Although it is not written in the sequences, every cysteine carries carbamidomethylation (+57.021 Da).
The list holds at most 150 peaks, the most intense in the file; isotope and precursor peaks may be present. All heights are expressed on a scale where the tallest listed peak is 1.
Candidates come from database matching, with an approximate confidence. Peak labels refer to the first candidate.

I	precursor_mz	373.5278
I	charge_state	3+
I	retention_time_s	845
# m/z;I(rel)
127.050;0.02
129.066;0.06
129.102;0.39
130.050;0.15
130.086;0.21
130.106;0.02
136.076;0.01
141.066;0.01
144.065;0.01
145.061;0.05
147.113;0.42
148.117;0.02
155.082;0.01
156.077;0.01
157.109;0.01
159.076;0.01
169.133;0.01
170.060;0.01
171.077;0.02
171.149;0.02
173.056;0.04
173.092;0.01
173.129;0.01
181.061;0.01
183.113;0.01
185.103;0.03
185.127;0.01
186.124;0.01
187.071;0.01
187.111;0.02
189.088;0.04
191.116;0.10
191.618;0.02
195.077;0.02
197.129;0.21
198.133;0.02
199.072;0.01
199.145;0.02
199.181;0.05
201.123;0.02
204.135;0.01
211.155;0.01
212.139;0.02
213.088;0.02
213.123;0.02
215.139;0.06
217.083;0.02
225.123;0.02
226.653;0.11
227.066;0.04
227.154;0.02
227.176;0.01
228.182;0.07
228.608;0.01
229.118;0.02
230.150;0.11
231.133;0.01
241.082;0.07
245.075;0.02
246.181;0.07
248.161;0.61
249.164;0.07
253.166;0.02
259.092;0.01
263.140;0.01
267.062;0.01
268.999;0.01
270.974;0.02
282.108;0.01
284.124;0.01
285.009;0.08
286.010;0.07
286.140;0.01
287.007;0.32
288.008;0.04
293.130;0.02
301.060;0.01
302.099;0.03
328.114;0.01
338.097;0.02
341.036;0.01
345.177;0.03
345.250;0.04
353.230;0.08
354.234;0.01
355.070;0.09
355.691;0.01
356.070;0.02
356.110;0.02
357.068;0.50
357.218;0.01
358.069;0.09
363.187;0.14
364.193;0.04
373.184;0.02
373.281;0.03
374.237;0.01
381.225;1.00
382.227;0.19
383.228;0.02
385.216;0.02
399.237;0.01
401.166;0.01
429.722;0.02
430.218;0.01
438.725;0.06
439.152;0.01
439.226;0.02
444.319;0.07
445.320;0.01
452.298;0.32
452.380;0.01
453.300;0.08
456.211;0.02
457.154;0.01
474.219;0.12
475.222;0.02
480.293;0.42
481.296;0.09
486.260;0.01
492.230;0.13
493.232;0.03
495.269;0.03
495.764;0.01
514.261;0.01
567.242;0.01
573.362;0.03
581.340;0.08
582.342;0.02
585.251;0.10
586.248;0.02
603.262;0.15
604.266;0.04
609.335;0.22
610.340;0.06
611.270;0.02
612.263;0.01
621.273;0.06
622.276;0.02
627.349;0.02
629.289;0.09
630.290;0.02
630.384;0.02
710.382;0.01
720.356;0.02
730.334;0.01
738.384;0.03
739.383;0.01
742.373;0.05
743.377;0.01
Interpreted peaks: y1 147.113, y2 248.161, y3 363.187, y4 492.230, y5 621.273, y7²⁺ 438.725, y8²⁺ 495.269, b3 399.237, b5 627.349, y1-H2O 129.102, y1-NH3 130.086, y2-H2O 230.150, y2-NH3 231.133, y3-H2O 345.177, y3-H2O²⁺ 173.092, y4-H2O 474.219, y5-H2O 603.262, y7-H2O²⁺ 429.722, y8-H2O²⁺ 486.260, b2-H2O 225.123, b3-H2O 381.225, b3-H2O²⁺ 191.116, b4-H2O 480.293, b5-H2O 609.335, b6-H2O 738.384, a2 215.139, internal DT-CO 189.088, internal DT-H2O 199.072, internal VE-CO 201.123, internal DT 217.083, internal ED-H2O 227.066, internal VE 229.118, internal EE-H2O 241.082, internal ED 245.075, internal EE 259.092, internal RVEE 514.261, y1-H2O M+1 130.106, y1 M+1 148.117, b3-H2O²⁺ M+1 191.618, y2 M+1 249.164, y3 M+1 364.193, b3-H2O M+1 382.227, b3-H2O M+2 383.228, y7²⁺ M+1 439.226, y4-H2O M+1 475.222, b4-H2O M+1 481.296, y4 M+1 493.232, y5-H2O M+1 604.266, b5-H2O M+1 610.340, y5 M+1 622.276, b6-H2O M+1 739.383
Match: EIRVEEDTK (confidence 99%)
Modifications: none; Molecular formula: C46H79N13O19; Monoisotopic mass: 1117.5615 Da; Mass error: +0.0 ppm; Explained intensity: 57%; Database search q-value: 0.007; Protein match: Cadherin-related family member 5 (CDHR5, Q9HBB8); Residues: 130-138; Observed mass: 1117.562 Da; Residues the ladder does not order: none

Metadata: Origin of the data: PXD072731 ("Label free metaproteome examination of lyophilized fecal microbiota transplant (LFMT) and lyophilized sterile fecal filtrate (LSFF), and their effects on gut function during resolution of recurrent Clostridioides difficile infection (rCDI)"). This sample is of Homo sapiens origin. Metaproteomics of stool from recurrent Clostridioides difficile infection patients treated with lyophilized fecal microbiota transplant (LFMT) or lyophilized sterile fecal filtrate (LSFF), at baseline and 24 weeks after treatment. The investigational products themselves were also compared, split into soluble and insoluble fractions. The runs here appear to be the investigational product fractions. Proteolytic enzyme: trypsin. The fragmentation method was HCD, and the measurements were made on Orbitrap Exploris 480.